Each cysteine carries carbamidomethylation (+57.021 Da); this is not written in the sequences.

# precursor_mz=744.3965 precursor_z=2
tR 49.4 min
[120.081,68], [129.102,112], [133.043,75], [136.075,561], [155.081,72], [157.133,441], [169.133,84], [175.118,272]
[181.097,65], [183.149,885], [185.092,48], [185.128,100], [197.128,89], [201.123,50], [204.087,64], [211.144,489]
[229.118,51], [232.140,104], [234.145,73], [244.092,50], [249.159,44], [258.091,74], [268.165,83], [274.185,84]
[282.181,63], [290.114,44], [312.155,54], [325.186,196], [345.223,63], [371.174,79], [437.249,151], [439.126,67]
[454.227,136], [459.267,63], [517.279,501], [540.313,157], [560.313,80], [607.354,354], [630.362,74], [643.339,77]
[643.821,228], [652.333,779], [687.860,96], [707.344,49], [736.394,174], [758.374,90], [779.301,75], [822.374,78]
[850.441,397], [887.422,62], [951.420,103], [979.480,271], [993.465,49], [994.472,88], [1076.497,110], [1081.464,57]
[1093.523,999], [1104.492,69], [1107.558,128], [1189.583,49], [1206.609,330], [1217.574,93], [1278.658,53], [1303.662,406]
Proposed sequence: AIPLNENEGLYVR (secure, 99%)
Calculated monoisotopic mass: 1486.7780 Da
Precursor mass error: +0.3 ppm
Bond coverage: 10 of 12
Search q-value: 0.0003
Protein: Major vault protein (LOC116291279, A0A6P8HEW9)
Protein positions: 378-390
Order taken from the database: A1-I2, G9-L10
Labelled peaks:
1093.523: y(9)+
183.149: internal IP-CO
652.333: y(11)++
136.075: imm. Y
211.144: internal IP
157.133: a(2)+
1303.662: y(11)+
850.441: y(7)+
607.354: y(5)+
1206.609: y(10)+
175.118: y(1)+
979.480: y(8)+
643.821: y(11)-NH3++
325.186: internal PLN
736.394: y(6)+
437.249: y(3)+
454.227: internal PLNE
1076.497: y(9)-NH3+
185.128: b(2)+
274.185: y(2)+
282.181: b(3)+
244.092: internal NE
1189.583: y(10)-NH3+
Another precursor seems to contribute: GSYCDPVLGTTEEDM[+15.9949]TNLGR, 3+, precursor 744.32. Ions: y(2)+ 232.140, y(3)+ 345.223, y(4)+ 459.267, y(5)+ 560.313, y(6)+ 707.344, b(7)+ 779.301, y(7)+ 822.374, y(8)+ 951.420

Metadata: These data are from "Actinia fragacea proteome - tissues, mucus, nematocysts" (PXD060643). Sample species: Actinia fragacea. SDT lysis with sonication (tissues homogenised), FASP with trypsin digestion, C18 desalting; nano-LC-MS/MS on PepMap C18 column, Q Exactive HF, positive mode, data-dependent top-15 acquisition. The sample: material: nematocysts; extract: SDT buffer protein extract, trypsin digest. Proteins were cut into peptides with trypsin. The peptides were measured on Q Exactive HF.